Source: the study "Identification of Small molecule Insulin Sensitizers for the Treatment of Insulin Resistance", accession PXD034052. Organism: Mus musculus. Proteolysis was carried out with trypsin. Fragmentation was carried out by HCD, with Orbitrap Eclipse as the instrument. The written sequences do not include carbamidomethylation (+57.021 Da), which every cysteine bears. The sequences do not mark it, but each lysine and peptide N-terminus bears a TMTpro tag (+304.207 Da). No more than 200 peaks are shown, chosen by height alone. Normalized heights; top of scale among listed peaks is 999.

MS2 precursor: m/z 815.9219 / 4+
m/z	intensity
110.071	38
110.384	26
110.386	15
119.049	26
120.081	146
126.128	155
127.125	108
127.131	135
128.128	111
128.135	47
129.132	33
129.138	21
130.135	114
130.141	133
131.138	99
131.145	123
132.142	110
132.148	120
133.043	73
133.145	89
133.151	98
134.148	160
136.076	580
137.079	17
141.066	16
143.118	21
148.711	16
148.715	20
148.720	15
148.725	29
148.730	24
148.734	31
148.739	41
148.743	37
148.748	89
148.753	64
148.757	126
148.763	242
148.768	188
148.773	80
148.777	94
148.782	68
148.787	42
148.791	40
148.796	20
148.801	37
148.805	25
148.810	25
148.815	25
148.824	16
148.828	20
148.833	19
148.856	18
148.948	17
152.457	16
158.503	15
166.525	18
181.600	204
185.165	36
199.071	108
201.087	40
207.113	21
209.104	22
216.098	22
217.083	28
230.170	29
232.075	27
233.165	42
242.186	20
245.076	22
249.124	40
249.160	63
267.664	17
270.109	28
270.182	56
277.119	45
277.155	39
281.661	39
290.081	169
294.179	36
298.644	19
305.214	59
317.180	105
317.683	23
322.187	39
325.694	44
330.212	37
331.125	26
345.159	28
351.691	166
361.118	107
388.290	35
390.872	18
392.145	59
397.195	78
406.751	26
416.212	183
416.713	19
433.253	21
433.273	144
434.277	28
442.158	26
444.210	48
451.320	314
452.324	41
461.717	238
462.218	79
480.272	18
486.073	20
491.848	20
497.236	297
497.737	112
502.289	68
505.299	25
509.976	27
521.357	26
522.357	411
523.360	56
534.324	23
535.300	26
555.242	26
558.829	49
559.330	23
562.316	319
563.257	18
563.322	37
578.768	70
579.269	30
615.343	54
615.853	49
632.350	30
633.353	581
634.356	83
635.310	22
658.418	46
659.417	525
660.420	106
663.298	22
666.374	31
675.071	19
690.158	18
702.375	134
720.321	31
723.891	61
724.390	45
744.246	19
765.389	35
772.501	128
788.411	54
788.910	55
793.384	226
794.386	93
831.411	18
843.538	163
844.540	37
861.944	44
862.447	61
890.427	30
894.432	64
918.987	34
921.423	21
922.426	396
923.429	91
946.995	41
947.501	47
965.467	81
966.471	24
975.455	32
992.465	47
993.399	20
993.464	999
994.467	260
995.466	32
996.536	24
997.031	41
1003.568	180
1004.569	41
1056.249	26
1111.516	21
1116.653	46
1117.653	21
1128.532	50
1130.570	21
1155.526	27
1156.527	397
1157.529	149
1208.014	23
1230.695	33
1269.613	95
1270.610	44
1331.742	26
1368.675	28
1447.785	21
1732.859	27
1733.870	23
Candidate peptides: {"QEACEAYLVGLFEDTNLCAIHAK": 0.99}
Elemental formula: C131[13C]14H228N32[15N]4O44S2
Matched intensity: 70%
Bonds covered: 21 of 22
Observed mass: 3259.658 Da
Termini: one end was not made by the enzyme
Fragment matches: 110.071 -> immonium H; 120.081 -> immonium F; 126.128 -> reporter ion; 127.125 -> reporter ion; 127.131 -> reporter ion; 128.128 -> reporter ion; 128.135 -> reporter ion; 129.132 -> reporter ion; 129.138 -> reporter ion; 130.135 -> reporter ion; 130.141 -> reporter ion; 131.138 -> reporter ion; 131.145 -> reporter ion; 132.142 -> reporter ion; 132.148 -> reporter ion; 133.043 -> immonium C(cam); 133.145 -> reporter ion; 133.151 -> reporter ion; 134.148 -> reporter ion; 136.076 -> immonium Y; 137.079 -> immonium Y iso1; 199.071 -> internal DT-H2O; 201.087 -> internal EA; 209.104 -> internal HA; 216.098 -> internal TN; 217.083 -> internal DT; 232.075 -> internal AC; 245.076 -> internal ED; 249.124 -> internal FE-CO; 249.160 -> internal YL-CO; 270.182 -> internal LVG; 277.119 -> internal FE; 277.155 -> internal YL; 290.081 -> internal CE; 305.214 -> tag ion; 322.187 -> internal AIH; 330.212 -> y3++; 331.125 -> internal DTN; 345.159 -> internal LCA; 361.118 -> internal EAC; 392.145 -> internal FED; 433.273 -> b1+; 434.277 -> b1+ iso1; 444.210 -> internal DTNL; 451.320 -> y1+; 452.324 -> y1+ iso1; 502.289 -> y6++; 522.357 -> y2+; 523.360 -> y2+ iso1; 534.324 -> a2+; 558.829 -> y7++; 559.330 -> y7++ iso1; 562.316 -> b2+; 563.322 -> b2+ iso1; 615.343 -> b3-H2O+; 615.853 -> y8++; 633.353 -> b3+; 634.356 -> b3+ iso1; 659.417 -> y3+; 660.420 -> y3+ iso1; 666.374 -> y9++; 723.891 -> y10++; 724.390 -> y10++ iso1; 765.389 -> a4+; 772.501 -> y4+; 788.411 -> y11++; 788.910 -> y11++ iso1; 793.384 -> b4+; 794.386 -> b4+ iso1; 843.538 -> y5+; 844.540 -> y5+ iso1; 861.944 -> y12++; 862.447 -> y12++ iso1; 894.432 -> a5+; 922.426 -> b5+; 923.429 -> b5+ iso1; 946.995 -> y14++; 947.501 -> y14++ iso1; 965.467 -> a6+; 966.471 -> a6+ iso1; 975.455 -> b6-H2O+; 993.464 -> b6+; 994.467 -> b6+ iso1; 995.466 -> b6+ iso2; 996.536 -> y15++; 997.031 -> y15++ iso1; 1003.568 -> y6+; 1004.569 -> y6+ iso1; 1116.653 -> y7+; 1117.653 -> y7+ iso1; 1128.532 -> a7+; 1156.527 -> b7+; 1157.529 -> b7+ iso1; 1230.695 -> y8+; 1269.613 -> b8+; 1270.610 -> b8+ iso1; 1331.742 -> y9+; 1368.675 -> b9+